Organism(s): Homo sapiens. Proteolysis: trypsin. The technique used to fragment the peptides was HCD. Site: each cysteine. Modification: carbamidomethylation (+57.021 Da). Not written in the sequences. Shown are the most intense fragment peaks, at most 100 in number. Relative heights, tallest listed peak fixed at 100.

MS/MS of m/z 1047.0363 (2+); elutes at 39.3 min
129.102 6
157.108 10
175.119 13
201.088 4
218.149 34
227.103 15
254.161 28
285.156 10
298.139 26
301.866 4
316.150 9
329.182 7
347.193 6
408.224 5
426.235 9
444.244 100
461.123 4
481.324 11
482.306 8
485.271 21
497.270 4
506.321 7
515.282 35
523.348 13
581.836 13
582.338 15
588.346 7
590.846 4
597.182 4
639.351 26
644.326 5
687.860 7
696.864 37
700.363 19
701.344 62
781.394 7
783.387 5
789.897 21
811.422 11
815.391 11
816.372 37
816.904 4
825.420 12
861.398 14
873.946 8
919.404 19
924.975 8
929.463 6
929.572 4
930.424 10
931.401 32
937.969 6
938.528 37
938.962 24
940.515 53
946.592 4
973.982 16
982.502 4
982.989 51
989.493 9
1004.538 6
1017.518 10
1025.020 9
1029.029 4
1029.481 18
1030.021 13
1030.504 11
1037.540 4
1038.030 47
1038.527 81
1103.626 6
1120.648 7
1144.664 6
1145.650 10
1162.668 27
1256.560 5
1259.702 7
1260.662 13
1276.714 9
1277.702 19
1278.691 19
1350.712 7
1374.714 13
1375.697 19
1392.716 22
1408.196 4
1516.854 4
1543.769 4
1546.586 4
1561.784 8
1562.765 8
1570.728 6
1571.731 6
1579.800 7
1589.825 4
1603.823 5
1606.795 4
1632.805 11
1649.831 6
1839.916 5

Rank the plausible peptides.
* RPLRPQVVTDDDGQ[Deamidated]APEAK (almost certain)

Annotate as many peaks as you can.
m/z 129.102: y1-H2O
m/z 201.088: internal-Q[Deamidated]A
m/z 218.149: y2
m/z 227.103: internal-PE
m/z 254.161: b2
m/z 298.139: internal-Q[Deamidated]AP
m/z 316.150: internal-VTD
m/z 329.182: y3-H2O
m/z 347.193: y3
m/z 426.235: y4-H2O
m/z 444.244: y4
m/z 497.270: y5-H2O
m/z 506.321: b4-NH3
m/z 515.282: y5
m/z 523.348: b4
m/z 581.836: b10(2+)
m/z 582.338: b10(2+) M+1
m/z 639.351: b11(2+)
m/z 644.326: y6
m/z 687.860: b12-H2O(2+)
m/z 696.864: b12(2+)
m/z 701.344: y7
m/z 781.394: b14-NH3(2+)
m/z 789.897: b14(2+)
m/z 816.372: y8
m/z 816.904: b15-NH3(2+)
m/z 825.420: b15(2+)
m/z 873.946: b16(2+)
m/z 929.463: b17-H2O(2+)
m/z 929.572: b8-NH3
m/z 931.401: y9
m/z 946.592: b8
m/z 973.982: b18(2+)
m/z 1038.030: prec-H2O(2+)
m/z 1038.527: prec-NH3(2+)
m/z 1144.664: b10-H2O
m/z 1145.650: b10-NH3
m/z 1162.668: b10
m/z 1259.702: b11-H2O
m/z 1260.662: b11-NH3
m/z 1277.702: b11
m/z 1374.714: b12-H2O
m/z 1375.697: b12-NH3
m/z 1392.716: b12
m/z 1570.728: y15
m/z 1571.731: y15 M+1
m/z 1632.805: b15-NH3
m/z 1649.831: b15
m/z 1839.916: y17